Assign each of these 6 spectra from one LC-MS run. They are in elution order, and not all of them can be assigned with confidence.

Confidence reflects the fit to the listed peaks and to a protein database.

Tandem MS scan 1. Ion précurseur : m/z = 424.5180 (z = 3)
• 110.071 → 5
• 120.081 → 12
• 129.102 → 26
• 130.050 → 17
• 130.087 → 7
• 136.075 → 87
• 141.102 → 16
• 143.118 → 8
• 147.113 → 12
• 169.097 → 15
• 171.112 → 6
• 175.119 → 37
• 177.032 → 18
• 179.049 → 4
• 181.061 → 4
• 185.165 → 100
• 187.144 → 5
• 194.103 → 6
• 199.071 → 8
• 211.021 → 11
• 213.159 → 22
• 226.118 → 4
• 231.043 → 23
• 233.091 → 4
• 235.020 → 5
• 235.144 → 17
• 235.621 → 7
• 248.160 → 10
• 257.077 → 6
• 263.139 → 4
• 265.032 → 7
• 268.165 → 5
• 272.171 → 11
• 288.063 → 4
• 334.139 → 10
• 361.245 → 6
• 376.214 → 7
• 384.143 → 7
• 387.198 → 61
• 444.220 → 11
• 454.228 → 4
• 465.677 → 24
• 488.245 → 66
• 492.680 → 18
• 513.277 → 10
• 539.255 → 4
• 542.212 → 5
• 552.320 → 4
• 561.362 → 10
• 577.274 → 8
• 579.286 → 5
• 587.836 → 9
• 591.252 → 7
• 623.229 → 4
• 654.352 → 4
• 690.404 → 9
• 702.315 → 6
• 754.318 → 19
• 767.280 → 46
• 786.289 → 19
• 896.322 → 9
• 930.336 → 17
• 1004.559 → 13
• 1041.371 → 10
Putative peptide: LVYC[Glutathione]TPDR 0.90
Interpreted peaks:
• 110.071 → 5 unknown
• 120.081 → 12 unknown
• 129.102 → 26 unknown
• 130.050 → 17 unknown
• 130.087 → 7 unknown
• 136.075 → 87 Imm-Y
• 141.102 → 16 unknown
• 143.118 → 8 unknown
• 147.113 → 12 unknown
• 169.097 → 15 unknown
• 171.112 → 6 unknown
• 175.119 → 37 y1
• 177.032 → 18 unknown
• 179.049 → 4 unknown
• 181.061 → 4 unknown
• 185.165 → 100 a2
• 187.144 → 5 unknown
• 194.103 → 6 y3 2+
• 199.071 → 8 unknown
• 211.021 → 11 unknown
• 213.159 → 22 b2
• 226.118 → 4 unknown
• 231.043 → 23 unknown
• 233.091 → 4 unknown
• 235.020 → 5 unknown
• 235.144 → 17 int VY-CO
• 235.621 → 7 y4-H2O 2+
• 248.160 → 10 unknown
• 257.077 → 6 unknown
• 263.139 → 4 int VY
• 265.032 → 7 unknown
• 268.165 → 5 unknown
• 272.171 → 11 unknown
• 288.063 → 4 unknown
• 334.139 → 10 unknown
• 361.245 → 6 unknown
• 376.214 → 7 unknown
• 384.143 → 7 unknown
• 387.198 → 61 y3
• 444.220 → 11 unknown
• 454.228 → 4 unknown
• 465.677 → 24 unknown
• 488.245 → 66 y4
• 492.680 → 18 unknown
• 513.277 → 10 unknown
• 539.255 → 4 unknown
• 542.212 → 5 unknown
• 552.320 → 4 unknown
• 561.362 → 10 unknown
• 577.274 → 8 unknown
• 579.286 → 5 unknown
• 587.836 → 9 unknown
• 591.252 → 7 unknown
• 623.229 → 4 unknown
• 654.352 → 4 unknown
• 690.404 → 9 unknown
• 702.315 → 6 unknown
• 754.318 → 19 unknown
• 767.280 → 46 unknown
• 786.289 → 19 unknown
• 896.322 → 9 y5
• 930.336 → 17 unknown
• 1004.559 → 13 unknown
• 1041.371 → 10 y6-H2O

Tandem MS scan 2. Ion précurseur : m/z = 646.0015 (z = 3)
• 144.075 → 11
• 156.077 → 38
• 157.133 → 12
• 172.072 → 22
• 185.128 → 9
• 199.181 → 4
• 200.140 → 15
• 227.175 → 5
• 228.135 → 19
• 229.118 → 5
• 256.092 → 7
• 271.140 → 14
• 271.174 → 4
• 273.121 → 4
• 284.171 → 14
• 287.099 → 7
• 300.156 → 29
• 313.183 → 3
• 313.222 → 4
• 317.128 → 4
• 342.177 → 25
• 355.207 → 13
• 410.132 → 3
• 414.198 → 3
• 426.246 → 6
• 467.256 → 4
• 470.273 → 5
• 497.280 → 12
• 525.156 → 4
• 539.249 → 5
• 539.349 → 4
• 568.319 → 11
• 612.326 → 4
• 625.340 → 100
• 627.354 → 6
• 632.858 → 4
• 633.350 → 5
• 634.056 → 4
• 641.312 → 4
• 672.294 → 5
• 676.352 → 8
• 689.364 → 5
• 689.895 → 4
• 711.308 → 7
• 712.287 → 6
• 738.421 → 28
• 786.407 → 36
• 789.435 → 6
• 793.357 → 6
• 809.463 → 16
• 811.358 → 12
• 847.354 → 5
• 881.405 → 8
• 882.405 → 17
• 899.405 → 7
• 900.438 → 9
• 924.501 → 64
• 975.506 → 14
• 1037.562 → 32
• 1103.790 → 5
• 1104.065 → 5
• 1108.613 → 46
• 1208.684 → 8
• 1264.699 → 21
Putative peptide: NGTDGNLGVAIDAIGAAAAKH 0.99
Interpreted peaks:
• 144.075 → 11 a2
• 156.077 → 38 y1
• 157.133 → 12 int AI-CO
• 172.072 → 22 b2
• 185.128 → 9 int AI
• 199.181 → 4 unknown
• 200.140 → 15 int AK
• 227.175 → 5 unknown
• 228.135 → 19 int NL
• 229.118 → 5 int ID
• 256.092 → 7 b3-NH3
• 271.140 → 14 int GAAA
• 271.174 → 4 int AAK
• 273.121 → 4 b3
• 284.171 → 14 y2
• 287.099 → 7 int DGN
• 300.156 → 29 int AID
• 313.183 → 3 unknown
• 313.222 → 4 unknown
• 317.128 → 4 unknown
• 342.177 → 25 int GNLG
• 355.207 → 13 y3
• 410.132 → 3 unknown
• 414.198 → 3 unknown
• 426.246 → 6 y4
• 467.256 → 4 unknown
• 470.273 → 5 unknown
• 497.280 → 12 y5
• 525.156 → 4 unknown
• 539.249 → 5 unknown
• 539.349 → 4 unknown
• 568.319 → 11 y6
• 612.326 → 4 unknown
• 625.340 → 100 y7
• 627.354 → 6 unknown
• 632.858 → 4 y14 2+
• 633.350 → 5 unknown
• 634.056 → 4 unknown
• 641.312 → 4 unknown
• 672.294 → 5 b7
• 676.352 → 8 unknown
• 689.364 → 5 unknown
• 689.895 → 4 unknown
• 711.308 → 7 b8-H2O
• 712.287 → 6 b8-NH3
• 738.421 → 28 y8
• 786.407 → 36 unknown
• 789.435 → 6 unknown
• 793.357 → 6 unknown
• 809.463 → 16 y9
• 811.358 → 12 b9-NH3
• 847.354 → 5 unknown
• 881.405 → 8 b10-H2O
• 882.405 → 17 b10-NH3
• 899.405 → 7 unknown
• 900.438 → 9 unknown
• 924.501 → 64 y10
• 975.506 → 14 unknown
• 1037.562 → 32 y11
• 1103.790 → 5 unknown
• 1104.065 → 5 unknown
• 1108.613 → 46 y12
• 1208.684 → 8 unknown
• 1264.699 → 21 y14

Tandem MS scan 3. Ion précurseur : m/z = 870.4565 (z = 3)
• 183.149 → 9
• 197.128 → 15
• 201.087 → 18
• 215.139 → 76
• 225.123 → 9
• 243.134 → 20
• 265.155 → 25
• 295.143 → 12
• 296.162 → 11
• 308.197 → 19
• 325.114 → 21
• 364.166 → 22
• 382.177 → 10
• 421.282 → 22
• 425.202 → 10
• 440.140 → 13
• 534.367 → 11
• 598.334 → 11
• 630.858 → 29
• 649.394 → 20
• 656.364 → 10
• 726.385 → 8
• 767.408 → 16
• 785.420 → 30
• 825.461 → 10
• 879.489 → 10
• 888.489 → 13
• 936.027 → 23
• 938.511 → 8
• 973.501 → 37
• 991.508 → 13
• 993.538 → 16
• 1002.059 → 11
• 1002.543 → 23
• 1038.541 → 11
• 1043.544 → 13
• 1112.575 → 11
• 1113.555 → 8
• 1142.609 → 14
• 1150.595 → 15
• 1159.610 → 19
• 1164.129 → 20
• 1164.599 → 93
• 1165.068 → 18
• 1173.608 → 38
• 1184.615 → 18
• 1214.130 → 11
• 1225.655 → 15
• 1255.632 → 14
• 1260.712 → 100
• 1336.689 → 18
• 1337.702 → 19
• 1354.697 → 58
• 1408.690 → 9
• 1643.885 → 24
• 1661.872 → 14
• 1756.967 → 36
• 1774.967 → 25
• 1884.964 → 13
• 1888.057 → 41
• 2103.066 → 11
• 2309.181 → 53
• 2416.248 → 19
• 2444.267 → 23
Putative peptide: EIAEVSRPNTKEPPILIDSD[Dehydrated]GTVF 0.25; EIAEVSRPNTKEPPILID[Dehydrated]SDGTVF 0.05; something else 0.70
Positional isomers that this scan does not fully resolve.
Interpreted peaks under the best match:
• 183.149 → 9 unknown
• 197.128 → 15 unknown
• 201.087 → 18 int AE
• 215.139 → 76 a2
• 225.123 → 9 b2-H2O
• 243.134 → 20 b2
• 265.155 → 25 y2
• 295.143 → 12 unknown
• 296.162 → 11 b3-H2O
• 308.197 → 19 int PPI
• 325.114 → 21 unknown
• 364.166 → 22 unknown
• 382.177 → 10 unknown
• 421.282 → 22 int PPIL
• 425.202 → 10 b4-H2O
• 440.140 → 13 unknown
• 534.367 → 11 int PPILI
• 598.334 → 11 unknown
• 630.858 → 29 unknown
• 649.394 → 20 int PPILID
• 656.364 → 10 unknown
• 726.385 → 8 b13 2+
• 767.408 → 16 b7-H2O
• 785.420 → 30 b7
• 825.461 → 10 unknown
• 879.489 → 10 b16-NH3 2+
• 888.489 → 13 unknown
• 936.027 → 23 b17-NH3 2+
• 938.511 → 8 unknown
• 973.501 → 37 unknown
• 991.508 → 13 unknown
• 993.538 → 16 b18-NH3 2+
• 1002.059 → 11 b18 2+
• 1002.543 → 23 unknown
• 1038.541 → 11 unknown
• 1043.544 → 13 y10-H2O
• 1112.575 → 11 unknown
• 1113.555 → 8 unknown
• 1142.609 → 14 unknown
• 1150.595 → 15 unknown
• 1159.610 → 19 unknown
• 1164.129 → 20 unknown
• 1164.599 → 93 b22-NH3 2+
• 1165.068 → 18 unknown
• 1173.608 → 38 unknown
• 1184.615 → 18 unknown
• 1214.130 → 11 b23-NH3 2+
• 1225.655 → 15 b11
• 1255.632 → 14 unknown
• 1260.712 → 100 unknown
• 1336.689 → 18 b12-H2O
• 1337.702 → 19 b12-H2O M+1
• 1354.697 → 58 b12
• 1408.690 → 9 unknown
• 1643.885 → 24 b15-H2O
• 1661.872 → 14 b15
• 1756.967 → 36 b16-H2O
• 1774.967 → 25 b16
• 1884.964 → 13 unknown
• 1888.057 → 41 b17
• 2103.066 → 11 unknown
• 2309.181 → 53 unknown
• 2416.248 → 19 unknown
• 2444.267 → 23 b23

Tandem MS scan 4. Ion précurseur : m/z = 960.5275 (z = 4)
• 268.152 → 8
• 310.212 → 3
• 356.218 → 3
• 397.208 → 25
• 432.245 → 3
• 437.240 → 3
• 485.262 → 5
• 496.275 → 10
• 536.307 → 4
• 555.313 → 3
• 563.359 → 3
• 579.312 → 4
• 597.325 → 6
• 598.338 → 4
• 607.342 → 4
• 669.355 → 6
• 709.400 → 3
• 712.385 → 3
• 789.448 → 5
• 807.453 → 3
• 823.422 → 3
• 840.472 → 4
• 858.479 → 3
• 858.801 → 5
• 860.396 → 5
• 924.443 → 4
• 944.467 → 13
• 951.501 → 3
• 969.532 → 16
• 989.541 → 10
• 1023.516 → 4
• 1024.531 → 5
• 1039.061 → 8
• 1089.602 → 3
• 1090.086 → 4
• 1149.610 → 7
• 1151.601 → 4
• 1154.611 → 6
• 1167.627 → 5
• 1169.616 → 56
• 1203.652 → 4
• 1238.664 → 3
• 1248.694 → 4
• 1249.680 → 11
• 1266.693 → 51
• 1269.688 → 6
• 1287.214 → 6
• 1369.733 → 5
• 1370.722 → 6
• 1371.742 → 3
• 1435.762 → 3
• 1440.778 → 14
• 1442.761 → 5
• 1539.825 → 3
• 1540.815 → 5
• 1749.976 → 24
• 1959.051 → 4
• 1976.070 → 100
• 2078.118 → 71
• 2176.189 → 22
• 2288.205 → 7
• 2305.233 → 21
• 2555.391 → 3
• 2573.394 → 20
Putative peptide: ILEELNKEPTVPAVEVTPEPLVATVPKPNTAEGEVK via the M+1 peak 0.99
Interpreted peaks:
• 268.152 → 8 unknown
• 310.212 → 3 int PLV
• 356.218 → 3 b3
• 397.208 → 25 int PAVE
• 432.245 → 3 y4
• 437.240 → 3 int PEPL
• 485.262 → 5 b4
• 496.275 → 10 int PAVEV
• 536.307 → 4 int PEPLV
• 555.313 → 3 unknown
• 563.359 → 3 unknown
• 579.312 → 4 unknown
• 597.325 → 6 int PAVEVT
• 598.338 → 4 b5
• 607.342 → 4 int PEPLVA
• 669.355 → 6 unknown
• 709.400 → 3 unknown
• 712.385 → 3 b6
• 789.448 → 5 unknown
• 807.453 → 3 unknown
• 823.422 → 3 unknown
• 840.472 → 4 unknown
• 858.479 → 3 unknown
• 858.801 → 5 unknown
• 860.396 → 5 unknown
• 924.443 → 4 unknown
• 944.467 → 13 y9
• 951.501 → 3 unknown
• 969.532 → 16 b8
• 989.541 → 10 unknown
• 1023.516 → 4 unknown
• 1024.531 → 5 unknown
• 1039.061 → 8 y20 2+
• 1089.602 → 3 unknown
• 1090.086 → 4 unknown
• 1149.610 → 7 b10-H2O
• 1151.601 → 4 y11-H2O
• 1154.611 → 6 unknown
• 1167.627 → 5 b10
• 1169.616 → 56 y11
• 1203.652 → 4 unknown
• 1238.664 → 3 unknown
• 1248.694 → 4 b11-H2O
• 1249.680 → 11 b11-NH3
• 1266.693 → 51 b11
• 1269.688 → 6 unknown
• 1287.214 → 6 unknown
• 1369.733 → 5 y13
• 1370.722 → 6 unknown
• 1371.742 → 3 unknown
• 1435.762 → 3 unknown
• 1440.778 → 14 y14
• 1442.761 → 5 unknown
• 1539.825 → 3 y15
• 1540.815 → 5 unknown
• 1749.976 → 24 y17
• 1959.051 → 4 y19-NH3
• 1976.070 → 100 y19
• 2078.118 → 71 unknown
• 2176.189 → 22 y21
• 2288.205 → 7 y22-NH3
• 2305.233 → 21 y22
• 2555.391 → 3 unknown
• 2573.394 → 20 unknown

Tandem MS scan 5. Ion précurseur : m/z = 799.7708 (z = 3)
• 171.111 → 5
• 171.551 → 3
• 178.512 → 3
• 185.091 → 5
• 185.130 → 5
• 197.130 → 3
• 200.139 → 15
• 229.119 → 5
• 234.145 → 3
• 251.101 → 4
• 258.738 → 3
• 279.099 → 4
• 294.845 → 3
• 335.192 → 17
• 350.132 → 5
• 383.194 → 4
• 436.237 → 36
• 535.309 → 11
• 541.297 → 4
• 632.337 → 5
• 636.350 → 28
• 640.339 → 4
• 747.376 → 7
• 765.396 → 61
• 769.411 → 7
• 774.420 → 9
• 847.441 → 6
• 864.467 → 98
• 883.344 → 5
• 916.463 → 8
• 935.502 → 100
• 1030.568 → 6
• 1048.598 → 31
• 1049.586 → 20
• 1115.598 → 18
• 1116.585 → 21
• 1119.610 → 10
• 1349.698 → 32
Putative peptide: AKFPSSK[Formyl]LLDYALAVETVTTSK 0.85; something else 0.15
Interpreted peaks:
• 171.111 → 5 int AV
• 171.551 → 3 unknown
• 178.512 → 3 unknown
• 185.091 → 5 int PS
• 185.130 → 5 int AL
• 197.130 → 3 unknown
• 200.139 → 15 b2
• 229.119 → 5 int LD
• 234.145 → 3 y2
• 251.101 → 4 int DY-CO
• 258.738 → 3 unknown
• 279.099 → 4 int DY
• 294.845 → 3 unknown
• 335.192 → 17 y3
• 350.132 → 5 int DYA
• 383.194 → 4 unknown
• 436.237 → 36 y4
• 535.309 → 11 y5
• 541.297 → 4 int PSSK[Formyl]L
• 632.337 → 5 unknown
• 636.350 → 28 y6
• 640.339 → 4 unknown
• 747.376 → 7 y7-H2O
• 765.396 → 61 y7
• 769.411 → 7 unknown
• 774.420 → 9 b7
• 847.441 → 6 y8-NH3
• 864.467 → 98 y8
• 883.344 → 5 unknown
• 916.463 → 8 unknown
• 935.502 → 100 y9
• 1030.568 → 6 y10-H2O
• 1048.598 → 31 y10
• 1049.586 → 20 unknown
• 1115.598 → 18 b10
• 1116.585 → 21 unknown
• 1119.610 → 10 y11
• 1349.698 → 32 b12

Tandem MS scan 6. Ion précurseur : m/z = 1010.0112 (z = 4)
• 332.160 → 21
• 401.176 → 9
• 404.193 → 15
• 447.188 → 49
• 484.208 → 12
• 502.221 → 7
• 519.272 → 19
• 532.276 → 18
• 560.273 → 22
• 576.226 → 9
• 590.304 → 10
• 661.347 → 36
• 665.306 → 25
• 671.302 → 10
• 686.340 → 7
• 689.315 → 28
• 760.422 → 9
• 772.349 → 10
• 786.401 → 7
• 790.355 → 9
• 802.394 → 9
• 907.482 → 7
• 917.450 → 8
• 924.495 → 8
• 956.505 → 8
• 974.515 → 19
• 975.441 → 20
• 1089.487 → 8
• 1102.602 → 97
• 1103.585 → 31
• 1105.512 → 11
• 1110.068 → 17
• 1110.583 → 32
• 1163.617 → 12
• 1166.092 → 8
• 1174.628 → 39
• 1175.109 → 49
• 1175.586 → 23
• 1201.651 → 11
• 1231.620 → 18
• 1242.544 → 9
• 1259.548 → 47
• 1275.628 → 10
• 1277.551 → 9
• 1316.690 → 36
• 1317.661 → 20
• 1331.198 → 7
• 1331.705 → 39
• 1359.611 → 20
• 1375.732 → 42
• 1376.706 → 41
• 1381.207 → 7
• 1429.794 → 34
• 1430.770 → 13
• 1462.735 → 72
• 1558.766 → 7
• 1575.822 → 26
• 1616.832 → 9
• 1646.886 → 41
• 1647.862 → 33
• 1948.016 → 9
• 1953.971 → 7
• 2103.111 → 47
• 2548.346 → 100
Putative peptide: LW[Dioxidation]DIETGQNTSVLSIEDGVTTVAISPDKQFVAAGSLDK 0.85; something else 0.15
Interpreted peaks:
• 332.160 → 21 b2
• 401.176 → 9 int TGQN
• 404.193 → 15 unknown
• 447.188 → 49 b3
• 484.208 → 12 unknown
• 502.221 → 7 unknown
• 519.272 → 19 y5
• 532.276 → 18 a4
• 560.273 → 22 b4
• 576.226 → 9 int W[Dioxidation]DIE
• 590.304 → 10 y6
• 661.347 → 36 y7
• 665.306 → 25 unknown
• 671.302 → 10 b5-H2O
• 686.340 → 7 unknown
• 689.315 → 28 b5
• 760.422 → 9 y8
• 772.349 → 10 b6-H2O
• 786.401 → 7 unknown
• 790.355 → 9 b6
• 802.394 → 9 unknown
• 907.482 → 7 y9
• 917.450 → 8 unknown
• 924.495 → 8 unknown
• 956.505 → 8 unknown
• 974.515 → 19 y19 2+
• 975.441 → 20 b8
• 1089.487 → 8 b9
• 1102.602 → 97 unknown
• 1103.585 → 31 unknown
• 1105.512 → 11 unknown
• 1110.068 → 17 y22 2+
• 1110.583 → 32 unknown
• 1163.617 → 12 unknown
• 1166.092 → 8 y23-NH3 2+
• 1174.628 → 39 unknown
• 1175.109 → 49 unknown
• 1175.586 → 23 unknown
• 1201.651 → 11 unknown
• 1231.620 → 18 unknown
• 1242.544 → 9 unknown
• 1259.548 → 47 b11-H2O
• 1275.628 → 10 unknown
• 1277.551 → 9 b11
• 1316.690 → 36 unknown
• 1317.661 → 20 unknown
• 1331.198 → 7 y26 2+
• 1331.705 → 39 unknown
• 1359.611 → 20 b12-NH3
• 1375.732 → 42 y13
• 1376.706 → 41 unknown
• 1381.207 → 7 unknown
• 1429.794 → 34 unknown
• 1430.770 → 13 unknown
• 1462.735 → 72 y14
• 1558.766 → 7 b14-H2O
• 1575.822 → 26 y15
• 1616.832 → 9 unknown
• 1646.886 → 41 y16
• 1647.862 → 33 unknown
• 1948.016 → 9 y19
• 1953.971 → 7 y37-NH3 2+
• 2103.111 → 47 unknown
• 2548.346 → 100 y25

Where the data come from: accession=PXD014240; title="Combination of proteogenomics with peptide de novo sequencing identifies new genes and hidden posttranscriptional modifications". Species: Sordaria macrospora. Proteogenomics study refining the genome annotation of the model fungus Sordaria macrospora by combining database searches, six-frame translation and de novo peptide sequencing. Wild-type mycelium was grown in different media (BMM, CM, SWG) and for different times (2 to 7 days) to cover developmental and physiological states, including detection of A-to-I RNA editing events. The sample: strain: R19027 (wild type); genotype: wild type; genome: PRJNA391581; material: mycelium; time: 7 days; medium: BMM liquid medium; method: trypsin digestion, pH 8. The digesting enzyme was trypsin.